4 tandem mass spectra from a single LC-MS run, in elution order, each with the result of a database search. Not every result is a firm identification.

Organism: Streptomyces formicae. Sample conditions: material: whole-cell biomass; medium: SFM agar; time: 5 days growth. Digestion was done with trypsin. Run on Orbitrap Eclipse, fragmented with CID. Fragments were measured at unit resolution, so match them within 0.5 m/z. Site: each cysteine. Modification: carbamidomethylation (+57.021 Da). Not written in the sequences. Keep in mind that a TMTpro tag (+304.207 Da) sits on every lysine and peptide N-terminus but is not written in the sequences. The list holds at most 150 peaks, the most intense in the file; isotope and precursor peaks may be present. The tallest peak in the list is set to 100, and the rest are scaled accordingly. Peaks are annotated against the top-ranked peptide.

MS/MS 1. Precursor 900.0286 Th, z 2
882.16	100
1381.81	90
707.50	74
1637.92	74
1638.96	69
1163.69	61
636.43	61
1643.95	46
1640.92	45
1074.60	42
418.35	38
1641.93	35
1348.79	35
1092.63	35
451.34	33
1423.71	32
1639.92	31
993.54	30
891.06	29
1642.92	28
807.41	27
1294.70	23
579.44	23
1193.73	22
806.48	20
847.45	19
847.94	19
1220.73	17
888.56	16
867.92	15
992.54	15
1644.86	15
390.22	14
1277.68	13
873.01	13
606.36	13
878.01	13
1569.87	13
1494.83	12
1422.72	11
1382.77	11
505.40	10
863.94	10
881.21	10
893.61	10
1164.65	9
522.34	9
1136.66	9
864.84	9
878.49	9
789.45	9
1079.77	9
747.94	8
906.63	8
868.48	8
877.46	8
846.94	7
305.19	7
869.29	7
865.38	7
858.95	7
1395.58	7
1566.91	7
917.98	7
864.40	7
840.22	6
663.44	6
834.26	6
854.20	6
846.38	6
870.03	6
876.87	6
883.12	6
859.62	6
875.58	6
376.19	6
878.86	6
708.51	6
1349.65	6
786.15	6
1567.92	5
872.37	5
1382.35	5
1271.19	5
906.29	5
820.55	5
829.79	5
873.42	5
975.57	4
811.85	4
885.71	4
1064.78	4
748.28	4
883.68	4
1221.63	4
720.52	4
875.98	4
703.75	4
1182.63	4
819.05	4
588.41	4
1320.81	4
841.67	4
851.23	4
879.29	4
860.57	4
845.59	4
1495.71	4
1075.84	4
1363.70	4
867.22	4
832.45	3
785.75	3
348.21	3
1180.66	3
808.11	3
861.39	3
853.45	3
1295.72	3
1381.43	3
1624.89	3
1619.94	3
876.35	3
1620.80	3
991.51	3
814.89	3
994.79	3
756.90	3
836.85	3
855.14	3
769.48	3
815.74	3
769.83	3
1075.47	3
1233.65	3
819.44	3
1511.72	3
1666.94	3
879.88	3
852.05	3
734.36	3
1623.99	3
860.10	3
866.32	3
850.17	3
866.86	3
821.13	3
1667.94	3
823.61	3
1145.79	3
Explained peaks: 451.34 (y1), 522.34 (y2), 579.44 (y3), 636.43 (y4), 707.50 (y5), 806.48 (y6), 893.61 (y7), 992.54 (y8), 1079.77 (y9), 1136.66 (y10), 1193.73 (y11), 1294.70 (y12), 1381.81 (y13), 418.35 (b1), 505.40 (b2), 606.36 (b3), 663.44 (b4), 720.52 (b5), 807.41 (b6), 906.63 (b7), 993.54 (b8), 1092.63 (b9), 1163.69 (b10), 1220.73 (b11), 1277.68 (b12), 1348.79 (b13), 875.58 (y7-H2O), 588.41 (b3-H2O), 789.45 (b6-H2O), 888.56 (b7-H2O), 1074.60 (b9-H2O), 390.22 (a1), 1320.81 (a13), 891.06 (p-H2O²⁺), 708.51 (y5+i), 1075.47 (b9-H2O+i), 1164.65 (b10+i), 1221.63 (b11+i), 1295.72 (y12+i), 1349.65 (b13+i)
Proposed sequence: ISTGGSVSVAGGAK
ID confidence: confident
Species: Streptomyces formicae

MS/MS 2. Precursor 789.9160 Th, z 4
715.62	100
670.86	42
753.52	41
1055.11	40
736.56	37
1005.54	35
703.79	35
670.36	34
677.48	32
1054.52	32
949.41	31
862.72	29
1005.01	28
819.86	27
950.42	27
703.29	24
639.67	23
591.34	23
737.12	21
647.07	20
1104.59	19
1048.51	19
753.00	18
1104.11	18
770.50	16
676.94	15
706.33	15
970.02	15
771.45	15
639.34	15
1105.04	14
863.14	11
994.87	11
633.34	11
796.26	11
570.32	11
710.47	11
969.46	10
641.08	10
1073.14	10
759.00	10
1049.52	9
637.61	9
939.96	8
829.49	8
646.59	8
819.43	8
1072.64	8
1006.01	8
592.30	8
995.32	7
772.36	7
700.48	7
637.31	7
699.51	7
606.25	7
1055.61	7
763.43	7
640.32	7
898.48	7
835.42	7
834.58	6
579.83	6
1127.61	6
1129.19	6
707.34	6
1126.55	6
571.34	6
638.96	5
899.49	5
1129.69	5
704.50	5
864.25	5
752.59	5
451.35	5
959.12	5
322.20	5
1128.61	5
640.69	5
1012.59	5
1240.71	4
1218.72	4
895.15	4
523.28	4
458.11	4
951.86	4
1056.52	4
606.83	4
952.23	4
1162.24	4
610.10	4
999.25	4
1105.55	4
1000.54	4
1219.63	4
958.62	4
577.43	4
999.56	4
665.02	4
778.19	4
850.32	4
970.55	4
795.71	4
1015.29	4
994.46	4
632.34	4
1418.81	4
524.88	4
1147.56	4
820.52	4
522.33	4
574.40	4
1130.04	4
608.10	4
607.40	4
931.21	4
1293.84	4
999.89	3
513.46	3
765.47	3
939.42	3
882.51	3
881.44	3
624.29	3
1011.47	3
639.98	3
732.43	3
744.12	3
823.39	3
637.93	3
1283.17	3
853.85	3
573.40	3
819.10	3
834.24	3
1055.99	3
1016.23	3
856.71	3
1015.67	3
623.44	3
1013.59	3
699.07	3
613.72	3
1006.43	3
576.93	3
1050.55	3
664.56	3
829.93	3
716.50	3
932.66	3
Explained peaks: 322.20 (y2), 591.34 (y5), 706.33 (y6), 949.41 (y8), 1048.51 (y9), 1147.56 (y10), 1218.72 (y11), 1418.81 (y13), 732.43 (b5), 969.46 (b16²⁺), 1005.54 (b17²⁺), 1054.52 (b18²⁺), 1104.11 (b19²⁺ or y20-H2O²⁺), 592.30 (y5+i), 707.34 (y6+i), 1049.52 (y9+i), 1219.63 (y11+i)
Proposed sequence: VGSALAQNLEQQGHTVAVVDQDPTAFR as its M+1 isotope
ID confidence: probable
Species: Streptomyces formicae

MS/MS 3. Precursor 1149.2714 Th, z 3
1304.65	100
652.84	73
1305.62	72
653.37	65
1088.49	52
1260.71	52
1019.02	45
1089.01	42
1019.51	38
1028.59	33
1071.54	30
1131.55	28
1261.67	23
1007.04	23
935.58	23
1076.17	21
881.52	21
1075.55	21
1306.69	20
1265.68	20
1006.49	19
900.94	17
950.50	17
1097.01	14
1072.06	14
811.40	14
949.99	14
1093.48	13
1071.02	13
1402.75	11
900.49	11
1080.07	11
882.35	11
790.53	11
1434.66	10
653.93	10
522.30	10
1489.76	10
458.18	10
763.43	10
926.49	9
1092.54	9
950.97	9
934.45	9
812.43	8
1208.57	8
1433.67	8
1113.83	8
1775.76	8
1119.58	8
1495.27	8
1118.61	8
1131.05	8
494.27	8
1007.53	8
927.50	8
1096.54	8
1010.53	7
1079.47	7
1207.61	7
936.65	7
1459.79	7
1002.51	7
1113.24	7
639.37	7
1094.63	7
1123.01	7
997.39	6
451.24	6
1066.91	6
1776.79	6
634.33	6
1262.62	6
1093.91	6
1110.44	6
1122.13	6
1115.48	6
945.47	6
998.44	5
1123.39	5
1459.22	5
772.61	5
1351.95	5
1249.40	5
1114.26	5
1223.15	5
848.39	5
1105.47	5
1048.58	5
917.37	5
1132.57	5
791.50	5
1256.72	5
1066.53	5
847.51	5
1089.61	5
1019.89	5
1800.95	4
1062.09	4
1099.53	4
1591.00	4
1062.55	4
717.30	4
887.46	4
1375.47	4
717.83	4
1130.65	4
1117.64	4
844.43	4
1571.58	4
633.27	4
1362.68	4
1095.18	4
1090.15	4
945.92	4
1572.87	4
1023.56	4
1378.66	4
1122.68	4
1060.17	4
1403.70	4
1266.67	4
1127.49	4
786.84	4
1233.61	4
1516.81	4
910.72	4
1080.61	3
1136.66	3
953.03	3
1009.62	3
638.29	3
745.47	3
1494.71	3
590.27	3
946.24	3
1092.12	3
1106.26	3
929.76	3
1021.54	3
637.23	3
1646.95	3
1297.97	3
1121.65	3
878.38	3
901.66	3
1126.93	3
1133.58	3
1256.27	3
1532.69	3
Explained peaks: 458.18 (y4), 811.40 (y8), 926.49 (y9), 997.39 (y10), 1304.65 (y13), 652.84 (y13²⁺), 1433.67 (y14), 590.27 (b2), 790.53 (b4), 847.51 (b5), 934.45 (b6), 1260.71 (b9), 900.49 (b14²⁺), 950.50 (b15²⁺), 1007.04 (b16²⁺), 1071.54 (b17²⁺), 1092.54 (y11-H2O), 1093.48 (y11-NH3 or y21²⁺), 791.50 (b4+i), 812.43 (y8+i), 1261.67 (b9+i), 1305.62 (y13+i)
Proposed sequence: WVTVGSPTQPDVDIVLEPPLADPNAAPADR as its M+1 isotope
ID confidence: probable
Species: Streptomyces formicae

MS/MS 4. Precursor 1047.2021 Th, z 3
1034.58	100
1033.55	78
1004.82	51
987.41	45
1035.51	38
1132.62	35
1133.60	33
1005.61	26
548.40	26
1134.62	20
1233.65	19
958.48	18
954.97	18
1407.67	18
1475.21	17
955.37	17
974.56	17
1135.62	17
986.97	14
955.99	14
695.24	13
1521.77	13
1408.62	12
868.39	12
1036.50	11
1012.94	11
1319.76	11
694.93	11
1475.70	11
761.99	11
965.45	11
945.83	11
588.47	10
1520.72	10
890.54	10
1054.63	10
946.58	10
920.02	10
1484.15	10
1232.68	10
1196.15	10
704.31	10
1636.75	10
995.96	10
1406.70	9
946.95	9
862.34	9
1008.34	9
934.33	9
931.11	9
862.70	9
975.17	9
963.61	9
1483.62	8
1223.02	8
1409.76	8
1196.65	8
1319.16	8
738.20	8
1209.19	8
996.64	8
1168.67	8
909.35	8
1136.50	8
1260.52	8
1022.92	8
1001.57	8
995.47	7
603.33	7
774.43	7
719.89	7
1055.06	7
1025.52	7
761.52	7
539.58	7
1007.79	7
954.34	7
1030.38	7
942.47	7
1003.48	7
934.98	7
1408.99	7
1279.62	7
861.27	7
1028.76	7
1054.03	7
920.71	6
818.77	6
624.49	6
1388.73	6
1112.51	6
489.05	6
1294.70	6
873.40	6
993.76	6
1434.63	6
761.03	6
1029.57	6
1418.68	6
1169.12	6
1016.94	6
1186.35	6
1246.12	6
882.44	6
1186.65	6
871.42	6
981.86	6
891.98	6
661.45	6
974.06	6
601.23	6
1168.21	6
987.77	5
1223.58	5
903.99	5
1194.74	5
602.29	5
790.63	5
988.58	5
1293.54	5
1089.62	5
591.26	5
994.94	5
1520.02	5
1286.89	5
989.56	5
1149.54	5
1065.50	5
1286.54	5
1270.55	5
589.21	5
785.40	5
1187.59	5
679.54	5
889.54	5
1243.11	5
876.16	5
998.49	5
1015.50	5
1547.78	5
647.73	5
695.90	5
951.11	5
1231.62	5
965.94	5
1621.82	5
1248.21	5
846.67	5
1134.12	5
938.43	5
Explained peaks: 603.33 (y5), 1033.55 (y9), 1132.62 (y10), 1231.62 (y11), 588.47 (b3), 774.43 (b4), 889.54 (b5), 1293.54 (b9), 1406.70 (b10), 954.97 (b15²⁺)
Proposed sequence: ALVWDMDGTLLDSGEVVPDAFVETVR as its M+1 isotope
ID confidence: likely